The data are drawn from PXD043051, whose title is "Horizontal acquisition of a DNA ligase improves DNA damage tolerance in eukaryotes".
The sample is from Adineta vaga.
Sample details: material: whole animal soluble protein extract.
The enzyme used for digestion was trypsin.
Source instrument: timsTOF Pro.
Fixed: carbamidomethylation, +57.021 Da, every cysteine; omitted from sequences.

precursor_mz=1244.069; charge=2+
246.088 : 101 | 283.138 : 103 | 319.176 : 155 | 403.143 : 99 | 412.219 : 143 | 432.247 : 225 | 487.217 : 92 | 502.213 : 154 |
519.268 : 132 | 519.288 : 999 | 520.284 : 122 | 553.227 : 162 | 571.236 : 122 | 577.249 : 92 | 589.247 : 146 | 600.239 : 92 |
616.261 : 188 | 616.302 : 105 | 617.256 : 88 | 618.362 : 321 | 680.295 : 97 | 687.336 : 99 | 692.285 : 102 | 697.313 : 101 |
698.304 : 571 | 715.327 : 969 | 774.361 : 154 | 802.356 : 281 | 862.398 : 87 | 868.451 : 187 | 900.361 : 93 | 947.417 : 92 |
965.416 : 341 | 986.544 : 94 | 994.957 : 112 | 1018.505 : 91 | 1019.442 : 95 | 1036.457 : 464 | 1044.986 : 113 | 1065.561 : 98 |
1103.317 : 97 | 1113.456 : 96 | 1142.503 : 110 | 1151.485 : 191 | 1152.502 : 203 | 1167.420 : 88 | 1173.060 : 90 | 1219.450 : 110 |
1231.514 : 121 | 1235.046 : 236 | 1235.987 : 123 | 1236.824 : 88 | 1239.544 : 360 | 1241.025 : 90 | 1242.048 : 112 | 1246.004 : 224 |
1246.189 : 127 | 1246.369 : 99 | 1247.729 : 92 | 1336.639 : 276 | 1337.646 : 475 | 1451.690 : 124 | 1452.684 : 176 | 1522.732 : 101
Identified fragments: 319.176 y3, 403.143 b4, 502.213 b5, 519.288 y5, 616.261 b6, 618.362 y6, 697.313 b7-H2O, 698.304 b7-NH3, 715.327 b7, 774.361 a8, 802.356 b8, 868.451 y8, 947.417 b9-H2O, 965.416 b9, 1019.442 b10-NH3, 1036.457 b10, 1151.485 b11, 1231.514 b12-NH3, 1235.046 prec-H2O^2, 1336.639 y12, 1451.690 y13, 1452.684 y13 13C, 1522.732 y14
Top hit: GSEEVNVSYADPENQSYVSISGR, 99%
Formula: C104H159N29O42
Measured neutral mass: 2486.123 Da